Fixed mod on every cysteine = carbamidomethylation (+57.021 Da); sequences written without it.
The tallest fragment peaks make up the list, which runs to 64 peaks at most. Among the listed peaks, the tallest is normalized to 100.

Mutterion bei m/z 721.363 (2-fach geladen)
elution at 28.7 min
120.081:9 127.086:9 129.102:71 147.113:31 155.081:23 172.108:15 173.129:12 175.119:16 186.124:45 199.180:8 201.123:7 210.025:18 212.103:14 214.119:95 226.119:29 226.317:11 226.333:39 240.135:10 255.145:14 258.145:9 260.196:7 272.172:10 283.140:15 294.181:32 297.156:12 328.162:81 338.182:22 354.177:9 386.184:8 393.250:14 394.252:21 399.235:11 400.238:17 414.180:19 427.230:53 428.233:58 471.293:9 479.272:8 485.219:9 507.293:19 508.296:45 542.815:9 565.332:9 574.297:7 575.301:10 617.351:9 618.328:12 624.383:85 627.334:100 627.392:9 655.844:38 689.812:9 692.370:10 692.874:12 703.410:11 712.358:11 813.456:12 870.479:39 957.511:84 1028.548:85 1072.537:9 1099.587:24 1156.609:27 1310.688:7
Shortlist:
  MGPGAASGGERPNLK - high
Mods: none
Monoisotopic mass: 1440.7143 Da
Intensity explained: 46%
Cleavages seen: 12 of 14
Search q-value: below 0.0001
Measured neutral mass: 1440.711 Da
Stretches of unproven order: G9-E10, P12-N13
Explained peaks: y1-H2O 129.102 | y1 147.113 | int GPG 212.103 | int PGA 226.119 | y2 260.196 | int GPGA 283.140 | int PGAA 297.156 | a5 386.184 | b5 414.180 | y8-NH3++ 427.230 | y4 471.293 | b6 485.219 | y13-H2O++ 618.328 | y13++ 627.334 | y5 627.392 | y14++ 655.844 | p-H2O++ 712.358 | y7 813.456 | y8 870.479 | y9 957.511 | y10 1028.548 | y11 1099.587 | y12 1156.609 | y14 1310.688

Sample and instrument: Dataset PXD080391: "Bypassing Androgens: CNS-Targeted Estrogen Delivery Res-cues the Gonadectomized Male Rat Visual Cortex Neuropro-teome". The material is from Rattus norvegicus. Conditions of this sample: strain: Brown Norway; material: visual cortex; treatment: orchiectomy. Digest: trypsin. Instrument for these spectra: Orbitrap Exploris 480.